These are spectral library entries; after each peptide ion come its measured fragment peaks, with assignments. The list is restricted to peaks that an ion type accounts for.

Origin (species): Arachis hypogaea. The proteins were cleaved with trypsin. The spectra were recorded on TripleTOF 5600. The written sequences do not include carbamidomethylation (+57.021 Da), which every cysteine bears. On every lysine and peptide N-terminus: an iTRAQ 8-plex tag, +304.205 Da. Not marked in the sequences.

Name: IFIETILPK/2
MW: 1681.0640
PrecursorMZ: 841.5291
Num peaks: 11
305.213 22 tag ion
418.299 31 b1
451.323 31 y1
548.362 40 y2
565.365 21 b2
661.446 7 y3
807.487 12 b4
908.538 9 b5
1021.612 10 b6
1264.797 10 y8
1682.072 100 p
Certainty: probable, 90%

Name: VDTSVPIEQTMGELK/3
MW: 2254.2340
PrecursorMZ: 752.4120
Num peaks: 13
305.214 40 tag ion
340.184 31 internal PIE
376.283 19 a1
404.281 86 b1
451.312 100 y1
519.302 78 b2
564.401 58 y2
602.355 23 b3-H2O
620.362 29 b3
693.439 20 y3
750.466 75 y4
1092.588 23 y7-H2O
1357.694 20 b10-NH3
Certainty: confident, 99%

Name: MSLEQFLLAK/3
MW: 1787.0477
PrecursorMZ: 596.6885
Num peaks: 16
305.213 23 tag ion
436.257 62 b1
451.326 70 y1
495.296 15 a2
505.276 38 b2-H2O
522.349 100 y2
523.288 44 b2
608.383 12 a3
618.349 11 b3-H2O
635.447 38 y3
636.364 65 b3
765.421 51 b4
865.477 15 a5
893.481 90 b5
1040.536 14 b6
1153.626 15 b7
Certainty: confident, 99%